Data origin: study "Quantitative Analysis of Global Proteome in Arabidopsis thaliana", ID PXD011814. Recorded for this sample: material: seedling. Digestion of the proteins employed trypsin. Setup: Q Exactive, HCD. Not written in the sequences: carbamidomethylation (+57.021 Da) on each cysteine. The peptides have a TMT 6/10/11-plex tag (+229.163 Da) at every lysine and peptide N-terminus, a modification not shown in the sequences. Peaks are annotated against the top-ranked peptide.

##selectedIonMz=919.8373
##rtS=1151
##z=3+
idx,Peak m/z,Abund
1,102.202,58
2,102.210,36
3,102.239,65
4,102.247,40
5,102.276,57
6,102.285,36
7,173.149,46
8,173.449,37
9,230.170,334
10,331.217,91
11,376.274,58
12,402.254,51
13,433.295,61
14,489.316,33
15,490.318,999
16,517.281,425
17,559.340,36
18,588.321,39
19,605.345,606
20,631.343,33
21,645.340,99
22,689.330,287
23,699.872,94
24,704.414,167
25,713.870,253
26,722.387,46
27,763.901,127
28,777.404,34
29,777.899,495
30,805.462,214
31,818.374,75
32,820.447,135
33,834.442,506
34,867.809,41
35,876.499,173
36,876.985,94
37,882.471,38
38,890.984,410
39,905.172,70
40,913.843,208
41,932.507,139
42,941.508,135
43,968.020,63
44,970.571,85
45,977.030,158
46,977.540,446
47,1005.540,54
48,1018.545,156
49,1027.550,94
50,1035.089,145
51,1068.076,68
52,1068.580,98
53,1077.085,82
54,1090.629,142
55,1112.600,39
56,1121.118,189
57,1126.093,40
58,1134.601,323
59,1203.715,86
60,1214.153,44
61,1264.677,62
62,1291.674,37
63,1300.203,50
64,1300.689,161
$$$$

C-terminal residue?
Lysine, i.e. K.

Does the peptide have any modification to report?
Yes. To be listed: deamidation on N18.

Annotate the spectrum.
ion	m/z
y1	376.27
y2	433.30
y3	490.32
y4	605.35
y5	704.41
y6	805.46
y7	876.50
y8	977.54
y9	1090.63
y10	1203.72
y15²⁺	970.57
y16²⁺	1035.09
y18²⁺	1121.12
y20²⁺	1214.15
b1	331.22
b2	402.25
b3	517.28
b5	689.33
b6	818.37
b9²⁺	645.34
b10²⁺	713.87
b11²⁺	777.90
b12²⁺	834.44
b13²⁺	890.98
b14²⁺	941.51
b15²⁺	977.03
b16²⁺	1027.55
b17²⁺	1077.09
b18²⁺	1134.60
y4-NH3	588.32
y18-NH3²⁺	1112.60
b13-NH3²⁺	882.47
b14-H2O²⁺	932.51
b15-H2O²⁺	968.02
b16-H2O²⁺	1018.55
b17-H2O²⁺	1068.08
b17-NH3²⁺	1068.58
b18-NH3²⁺	1126.09
precursor-H2O³⁺	913.84
tag ion	230.17

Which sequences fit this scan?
{"TADGDEGGKHQLITATVN[Deamidated]GGK": "secure"}

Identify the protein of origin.
Oxygen-evolving enhancer protein 2-1, chloroplastic (PSBP1, Q42029), residues 212 to 232 (other genes whose proteins hold it: 2).

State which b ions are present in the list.
b1, b2, b3, b5, b6, b9, b10, b11, b12, b13, b14, b15, b16, b17 and b18.

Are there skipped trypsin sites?
Missed cleavage count: 1; located after K9.